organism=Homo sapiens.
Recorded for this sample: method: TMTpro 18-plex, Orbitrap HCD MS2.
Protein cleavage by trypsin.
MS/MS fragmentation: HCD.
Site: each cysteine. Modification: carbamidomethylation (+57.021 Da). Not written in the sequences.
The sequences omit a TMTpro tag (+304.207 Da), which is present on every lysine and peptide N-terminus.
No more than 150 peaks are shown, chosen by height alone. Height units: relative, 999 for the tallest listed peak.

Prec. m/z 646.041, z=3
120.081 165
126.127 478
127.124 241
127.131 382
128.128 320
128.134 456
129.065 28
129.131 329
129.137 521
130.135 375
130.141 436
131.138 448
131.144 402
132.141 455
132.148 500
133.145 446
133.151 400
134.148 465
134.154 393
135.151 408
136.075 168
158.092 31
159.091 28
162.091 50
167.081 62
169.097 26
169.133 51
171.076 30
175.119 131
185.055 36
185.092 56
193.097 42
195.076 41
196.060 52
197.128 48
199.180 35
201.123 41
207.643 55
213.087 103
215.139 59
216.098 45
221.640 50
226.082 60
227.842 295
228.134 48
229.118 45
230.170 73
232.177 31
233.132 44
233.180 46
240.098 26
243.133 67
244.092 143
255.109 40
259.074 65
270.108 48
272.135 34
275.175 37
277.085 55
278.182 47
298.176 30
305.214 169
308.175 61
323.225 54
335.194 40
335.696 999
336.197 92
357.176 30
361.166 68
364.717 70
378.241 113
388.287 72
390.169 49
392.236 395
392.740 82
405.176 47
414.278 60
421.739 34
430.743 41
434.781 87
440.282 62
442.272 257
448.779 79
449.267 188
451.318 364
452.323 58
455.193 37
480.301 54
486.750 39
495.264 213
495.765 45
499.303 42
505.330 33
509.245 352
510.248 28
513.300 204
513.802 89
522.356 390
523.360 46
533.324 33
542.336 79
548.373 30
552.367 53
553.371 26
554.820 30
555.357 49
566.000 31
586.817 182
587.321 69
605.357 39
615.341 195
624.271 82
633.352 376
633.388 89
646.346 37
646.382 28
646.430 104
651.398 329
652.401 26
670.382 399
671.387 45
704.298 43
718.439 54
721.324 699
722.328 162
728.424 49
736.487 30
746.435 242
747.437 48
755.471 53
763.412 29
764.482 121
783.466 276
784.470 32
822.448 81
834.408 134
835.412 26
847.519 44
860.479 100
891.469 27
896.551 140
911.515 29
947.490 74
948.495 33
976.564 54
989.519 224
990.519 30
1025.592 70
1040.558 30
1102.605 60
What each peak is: 451.318 = y1, 522.356 = y2, 651.398 = y3, 764.482 = y4, 911.515 = y5, 1040.558 = y6, 442.272 = b1, 221.640 = b1^2, 555.357 = b2, 278.182 = b2^2, 670.382 = b3, 335.696 = b3^2, 783.466 = b4, 392.236 = b4^2, 896.551 = b5, 448.779 = b5^2, 1025.592 = b6, 513.300 = b6^2, 586.817 = b7^2, 505.330 = y2-NH3, 633.388 = y3-H2O, 847.519 = y5-CH4SO, 976.564 = y6-CH4SO, 414.278 = a1, 755.471 = a4, 390.169 = internal IEM[Oxidation], 305.214 = cleaved tag, 126.127 = reporter ion, 127.124 = reporter ion, 127.131 = reporter ion, 128.128 = reporter ion, 128.134 = reporter ion, 129.131 = reporter ion, 129.137 = reporter ion, 130.135 = reporter ion, 130.141 = reporter ion, 131.138 = reporter ion, 131.144 = reporter ion, 132.141 = reporter ion, 132.148 = reporter ion, 133.145 = reporter ion, 133.151 = reporter ion, 134.148 = reporter ion, 134.154 = reporter ion, 135.151 = reporter ion, 336.197 = b3^2 iso1, 392.740 = b4^2 iso1, 452.323 = y1 iso1, 513.802 = b6^2 iso1, 523.360 = y2 iso1, 587.321 = b7^2 iso1, 652.401 = y3 iso1, 671.387 = b3 iso1, 784.470 = b4 iso1
Sequences that fit: {"HLDLIEM[Oxidation]LEAK": "99%"}
Molecular formula: C74[13C]14H148N16[15N]4O25S
Bond coverage: 10 of 10
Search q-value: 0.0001
Protein's organism: Homo sapiens
Precursor neutral mass: 1935.101 Da
Order not shown by the fragments: none